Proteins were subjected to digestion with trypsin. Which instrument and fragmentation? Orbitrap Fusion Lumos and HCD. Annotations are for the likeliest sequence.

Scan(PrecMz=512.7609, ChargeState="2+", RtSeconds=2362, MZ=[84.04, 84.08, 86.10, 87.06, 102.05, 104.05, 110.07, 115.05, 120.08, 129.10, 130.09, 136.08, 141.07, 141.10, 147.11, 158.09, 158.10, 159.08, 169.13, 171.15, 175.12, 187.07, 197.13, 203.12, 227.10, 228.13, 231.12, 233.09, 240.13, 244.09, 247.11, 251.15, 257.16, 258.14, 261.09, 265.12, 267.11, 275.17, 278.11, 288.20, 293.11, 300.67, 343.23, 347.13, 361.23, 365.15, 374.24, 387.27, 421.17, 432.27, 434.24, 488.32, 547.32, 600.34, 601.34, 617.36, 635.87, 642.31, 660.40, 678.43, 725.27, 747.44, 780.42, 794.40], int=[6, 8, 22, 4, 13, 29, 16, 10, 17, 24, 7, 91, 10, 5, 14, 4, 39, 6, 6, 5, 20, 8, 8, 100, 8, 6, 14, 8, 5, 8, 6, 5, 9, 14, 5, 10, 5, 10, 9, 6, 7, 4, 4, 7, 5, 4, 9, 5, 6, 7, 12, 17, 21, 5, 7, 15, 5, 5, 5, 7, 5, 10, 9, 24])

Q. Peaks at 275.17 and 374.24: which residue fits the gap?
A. It works out to 99.07, which fits valine (V) (residue mass 99.07).

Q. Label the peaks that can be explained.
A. y1 = 147.11, y2 = 275.17, y3 = 374.24, y7 = 794.40, b2 = 231.12, y1-18 = 129.10, y1-17 = 130.09, y2-18 = 257.16, y2-17 = 258.14, a2 = 203.12, int GSEF = 421.17, Imm-E-18 = 84.04, Imm-K-17 = 84.08, Imm-E = 102.05, Imm-M = 104.05, Imm-F = 120.08

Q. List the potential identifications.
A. MVGSEFVQK
Assignment confidence: 0.95